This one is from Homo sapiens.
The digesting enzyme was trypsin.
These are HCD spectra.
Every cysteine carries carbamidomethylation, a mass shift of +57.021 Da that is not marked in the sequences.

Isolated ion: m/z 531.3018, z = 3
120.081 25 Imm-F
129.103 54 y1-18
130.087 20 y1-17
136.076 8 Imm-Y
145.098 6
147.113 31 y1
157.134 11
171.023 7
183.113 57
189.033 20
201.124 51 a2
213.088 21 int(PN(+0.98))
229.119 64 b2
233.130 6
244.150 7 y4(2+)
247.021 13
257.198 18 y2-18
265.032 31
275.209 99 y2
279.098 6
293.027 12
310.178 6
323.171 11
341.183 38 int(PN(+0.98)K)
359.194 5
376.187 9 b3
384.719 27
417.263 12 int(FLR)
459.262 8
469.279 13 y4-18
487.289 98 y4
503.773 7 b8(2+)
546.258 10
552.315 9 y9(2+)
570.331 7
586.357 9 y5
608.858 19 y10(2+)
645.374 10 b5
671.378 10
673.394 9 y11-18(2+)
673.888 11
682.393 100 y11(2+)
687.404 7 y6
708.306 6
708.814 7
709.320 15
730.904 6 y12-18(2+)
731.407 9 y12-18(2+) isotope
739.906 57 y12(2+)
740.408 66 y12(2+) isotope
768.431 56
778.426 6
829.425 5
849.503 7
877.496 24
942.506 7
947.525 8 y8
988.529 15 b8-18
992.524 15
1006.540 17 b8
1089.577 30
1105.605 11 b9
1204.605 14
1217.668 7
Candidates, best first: {"LDFLRPYTVPN(+0.98)KK": 0.99}
PTMs: deamidation on N11 | Calculated mass: 1590.8770 Da | Precursor error: +4.1 ppm | Share of listed intensity explained: 67% | Backbone bonds with an ion: 10 of 12 | Protein match: Proteasome subunit beta type-7 (PSMB7, Q99436) | Residues the ladder does not order: P6-Y7, P10-N11